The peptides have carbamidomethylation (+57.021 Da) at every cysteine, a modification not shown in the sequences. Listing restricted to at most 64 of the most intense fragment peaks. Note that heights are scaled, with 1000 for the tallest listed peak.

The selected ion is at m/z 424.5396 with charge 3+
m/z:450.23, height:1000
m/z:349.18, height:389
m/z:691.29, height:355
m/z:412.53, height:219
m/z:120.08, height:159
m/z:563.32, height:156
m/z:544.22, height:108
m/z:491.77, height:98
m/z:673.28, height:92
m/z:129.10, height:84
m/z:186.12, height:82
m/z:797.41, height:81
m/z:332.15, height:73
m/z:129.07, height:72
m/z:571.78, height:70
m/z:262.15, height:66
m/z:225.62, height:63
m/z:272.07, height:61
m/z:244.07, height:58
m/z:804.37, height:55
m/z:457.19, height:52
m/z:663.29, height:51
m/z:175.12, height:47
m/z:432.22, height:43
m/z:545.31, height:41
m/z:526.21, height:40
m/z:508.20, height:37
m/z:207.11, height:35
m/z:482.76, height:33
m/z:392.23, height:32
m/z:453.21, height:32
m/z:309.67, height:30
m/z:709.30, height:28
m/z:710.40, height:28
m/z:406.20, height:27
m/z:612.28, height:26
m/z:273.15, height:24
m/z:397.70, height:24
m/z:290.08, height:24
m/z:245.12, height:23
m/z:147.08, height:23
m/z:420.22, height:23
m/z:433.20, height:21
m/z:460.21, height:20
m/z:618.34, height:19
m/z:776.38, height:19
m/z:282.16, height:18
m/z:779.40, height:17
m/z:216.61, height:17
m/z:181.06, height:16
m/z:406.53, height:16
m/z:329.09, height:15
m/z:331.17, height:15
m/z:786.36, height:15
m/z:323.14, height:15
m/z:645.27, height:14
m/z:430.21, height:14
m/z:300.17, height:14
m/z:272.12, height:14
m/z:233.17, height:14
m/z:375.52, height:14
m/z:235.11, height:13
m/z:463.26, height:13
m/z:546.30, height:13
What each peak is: {"y1 +R": 175.12, "y2 +S": 262.15, "y3 +S": 349.18, "y4 +T": 450.23, "y4 2+": 225.62, "y5 +L": 563.32, "y5 2+": 282.16, "y7 +SF": 797.41, "y8 2+ +K": 463.26, "y9 2+ +G": 491.77, "y10 2+ +C": 571.78, "b2 +EC": 290.08, "b6": 709.30, "y2-NH3": 245.12, "y3-H2O": 331.17, "y4-H2O": 432.22, "y4-NH3": 433.20, "y4-H2O 2+": 216.61, "y5-H2O": 545.31, "y5-H2O 2+": 273.15, "y7-H2O": 779.40, "y9-H2O 2+": 482.76, "b2-H2O": 272.07, "b3-H2O": 329.09, "b4-H2O": 457.19, "b5-H2O": 544.22, "b6-H2O": 691.29, "b7-H2O": 804.37, "b8-H2O 2+": 453.21, "internal-GK": 186.12, "internal-SF-CO": 207.11, "internal-SF": 235.11, "internal-GKSF": 420.22, "Imm-F": 120.08}
Top hit: ECGKSFLTSSR - very strong
Monoisotopic mass: 1270.5976 Da
Mass error: -0.5 ppm
Intensity explained: 74%

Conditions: MS2 fragmentation method: HCD. Source: synthetic peptides.